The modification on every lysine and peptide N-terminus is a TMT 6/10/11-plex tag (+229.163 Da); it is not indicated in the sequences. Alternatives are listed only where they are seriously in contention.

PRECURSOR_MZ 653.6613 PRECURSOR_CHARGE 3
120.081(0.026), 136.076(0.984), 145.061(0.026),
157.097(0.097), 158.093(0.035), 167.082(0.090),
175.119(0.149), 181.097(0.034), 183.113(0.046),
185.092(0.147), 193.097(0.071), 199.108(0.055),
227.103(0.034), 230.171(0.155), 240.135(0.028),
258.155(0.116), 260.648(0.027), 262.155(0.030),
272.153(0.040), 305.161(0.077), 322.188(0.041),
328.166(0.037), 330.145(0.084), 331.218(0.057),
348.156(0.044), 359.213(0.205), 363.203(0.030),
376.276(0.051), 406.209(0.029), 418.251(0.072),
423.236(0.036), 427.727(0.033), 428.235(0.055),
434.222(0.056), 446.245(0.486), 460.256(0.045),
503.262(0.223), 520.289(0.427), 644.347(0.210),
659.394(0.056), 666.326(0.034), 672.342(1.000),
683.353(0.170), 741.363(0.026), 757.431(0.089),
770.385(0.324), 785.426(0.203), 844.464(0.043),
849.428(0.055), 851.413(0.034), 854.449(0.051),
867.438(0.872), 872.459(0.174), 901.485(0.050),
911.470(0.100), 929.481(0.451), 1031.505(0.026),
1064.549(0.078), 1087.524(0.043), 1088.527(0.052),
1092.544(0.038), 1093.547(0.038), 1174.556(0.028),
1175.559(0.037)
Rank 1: ESPELSGYPSYPTFR (near certain)
Modified residues: only the fixed ones | Error: -0.2 ppm | Intensity explained: 92% | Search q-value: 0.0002 | Neutral mass: 1957.962 Da | Residues the ladder does not order: P3-E4
Fragment assignments:
* 120.081 = imm(F)
* 136.076 = imm(Y)
* 145.061 = SG internal
* 157.097 = SP-CO internal
* 158.093 = y1-NH3+
* 167.082 = SP-H2O internal
* 175.119 = y1+
* 181.097 = PT-H2O internal
* 185.092 = SP internal
* 199.108 = PT internal
* 227.103 = PE internal
* 230.171 = whole tag
* 260.648 = y4++
* 305.161 = y2-NH3+
* 322.188 = y2+
* 330.145 = YPS-H2O internal
* 331.218 = a1+
* 348.156 = YPS internal
* 359.213 = b1+
* 406.209 = y3-NH3+
* 418.251 = a2+
* 423.236 = y3+
* 428.235 = b2-H2O+
* 434.222 = y7++
* 446.245 = b2+
* 503.262 = y4-NH3+
* 520.289 = y4+
* 644.347 = a4+
* 666.326 = y5-NH3+
* 672.342 = b4+
* 683.353 = y5+
* 757.431 = a5+
* 770.385 = y6+
* 785.426 = b5+
* 844.464 = a6+
* 849.428 = y7-H2O+
* 854.449 = b6-H2O+
* 867.438 = y7+
* 872.459 = b6+
* 901.485 = a7+
* 911.470 = b7-H2O+
* 929.481 = b7+
* 1064.549 = a8+
* 1087.524 = y9+
* 1088.527 = y9+ isotope
* 1092.544 = b8+
* 1093.547 = b8+ isotope
* 1174.556 = y10+
* 1175.559 = y10+ isotope

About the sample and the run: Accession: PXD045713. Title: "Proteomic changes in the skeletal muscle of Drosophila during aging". Species of origin: Drosophila melanogaster. The protease here was trypsin. The instrument in this experiment was Orbitrap Fusion; ions were fragmented by HCD.